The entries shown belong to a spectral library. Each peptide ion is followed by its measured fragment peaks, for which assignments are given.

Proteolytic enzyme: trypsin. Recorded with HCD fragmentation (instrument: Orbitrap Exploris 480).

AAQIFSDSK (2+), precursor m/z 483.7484
120.0791 | 0.555 = Imm-F
129.1004 | 0.389 = y1-H2O
136.0737 | 0.302
143.0795 | 0.395 = b2
147.1107 | 0.227 = y1
175.1172 | 0.197
197.1249 | 0.275
200.0988 | 0.247 = internal-AQ
214.1505 | 0.258
234.1419 | 1.000 = y2
271.1361 | 0.379 = b3
402.0929 | 0.261
403.7025 | 0.226 = y7-H2O++
436.1964 | 0.622 = y4
438.1087 | 0.324
573.2620 | 0.203
583.2634 | 0.908 = y5
612.2209 | 0.162
696.3442 | 0.687 = y6
741.3296 | 0.264
782.5470 | 0.158
807.3849 | 0.431
810.6938 | 0.173
Confidence: 0.99

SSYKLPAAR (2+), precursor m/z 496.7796
129.0657 | 0.030
129.1006 | 0.604
136.0739 | 0.509 = Imm-Y
147.0744 | 0.086 = a2
157.0600 | 0.010 = b2-H2O
169.0961 | 0.011 = internal-PA
175.0687 | 0.064 = b2
175.1167 | 0.121 = y1
181.0962 | 0.012
197.1636 | 0.025
207.6248 | 0.013 = y4++
223.1048 | 0.040
229.1255 | 0.015 = y2-NH3
240.1345 | 0.017
242.1823 | 0.011 = internal-KL
246.1536 | 0.013 = y2
247.1412 | 0.013
257.1590 | 0.012
270.1795 | 0.031
275.1361 | 0.015
292.1614 | 0.179 = internal-YK
317.1893 | 0.018 = y3
319.6995 | 0.015 = y6-NH3++
320.1204 | 0.086 = b3-H2O
328.2119 | 0.065 = y6++
338.1326 | 0.013 = b3
354.2105 | 0.020
379.1962 | 0.015
387.2328 | 0.020
396.2286 | 0.011 = y4-H2O
397.2149 | 0.064 = y4-NH3
405.2457 | 0.039 = internal-YKL
409.7420 | 0.057 = y7++
414.2407 | 1.000 = y4
448.2120 | 0.020 = b4-H2O
453.2566 | 0.048 = y8++
466.2245 | 0.028 = b4
479.2660 | 0.011
487.7648 | 0.030 = p-H2O++
492.2757 | 0.025 = internal-SYKL
509.3092 | 0.013
510.2973 | 0.026 = y5-NH3
527.3234 | 0.631 = y5
551.3112 | 0.030 = a5
561.2940 | 0.058 = b5-H2O
579.3066 | 0.126 = b5
638.3854 | 0.016 = y6-NH3
655.4166 | 0.382 = y6
818.4765 | 0.132 = y7
Confidence: 0.99

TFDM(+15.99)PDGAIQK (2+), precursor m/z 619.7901
120.0790 | 0.145 = Imm-F
129.1006 | 0.105 = y1-H2O
130.0841 | 0.125 = y1-NH3
147.1109 | 0.090 = y1
182.0425 | 0.122
202.8819 | 0.073
221.1255 | 1.000 = a2
249.1196 | 0.199 = b2
258.1437 | 0.136 = y2-NH3
263.0644 | 0.135 = internal-DM(+15.99)
275.1689 | 0.163 = y2
364.1443 | 0.329 = b3
477.1408 | 0.081
516.3105 | 0.124 = y5
517.2996 | 0.089
587.7843 | 0.096 = p-CH4SO++
728.3879 | 0.584 = y7
729.3804 | 0.213
735.3770 | 0.081
787.3093 | 0.086
811.4153 | 0.095 = y8-CH4SO
926.4361 | 0.192
990.4363 | 0.135 = y9
Confidence: 0.99